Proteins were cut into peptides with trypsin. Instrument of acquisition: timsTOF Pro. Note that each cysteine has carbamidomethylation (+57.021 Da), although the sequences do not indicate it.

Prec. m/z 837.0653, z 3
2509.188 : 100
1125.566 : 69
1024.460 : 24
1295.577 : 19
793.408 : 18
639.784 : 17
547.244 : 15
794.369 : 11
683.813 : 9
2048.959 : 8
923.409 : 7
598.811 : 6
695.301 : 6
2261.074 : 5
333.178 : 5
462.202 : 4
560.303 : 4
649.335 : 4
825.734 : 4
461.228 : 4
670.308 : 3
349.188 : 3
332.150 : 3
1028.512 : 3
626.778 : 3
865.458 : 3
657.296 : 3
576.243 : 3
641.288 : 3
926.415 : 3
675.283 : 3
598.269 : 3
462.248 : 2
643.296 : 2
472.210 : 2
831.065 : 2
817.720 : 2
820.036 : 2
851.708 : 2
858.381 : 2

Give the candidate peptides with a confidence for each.
HLGEEEVETSTTAPYAPHVQADK, 99%

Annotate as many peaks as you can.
{"333.178": "y3", "461.228": "y4", "560.303": "y5", "349.188": "y6(2+)", "865.458": "y8", "1028.512": "y9", "1125.566": "y10", "598.811": "y11(2+)", "649.335": "y12(2+)", "695.301": "b6", "794.369": "b7", "923.409": "b8", "462.202": "b8(2+)", "1024.460": "b9", "657.296": "b12(2+)", "858.381": "b16(2+)", "2048.959": "b19", "547.244": "b10-18(2+)", "1295.577": "b12-18", "683.813": "b13-18(2+)", "831.065": "precursor-18(3+)", "2509.188": "precursor", "462.248": "PHVQ internal"}

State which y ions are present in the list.
y3, y4, y5, y6, y8, y9, y10, y11 and y12.

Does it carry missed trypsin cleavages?
The peptide contains none.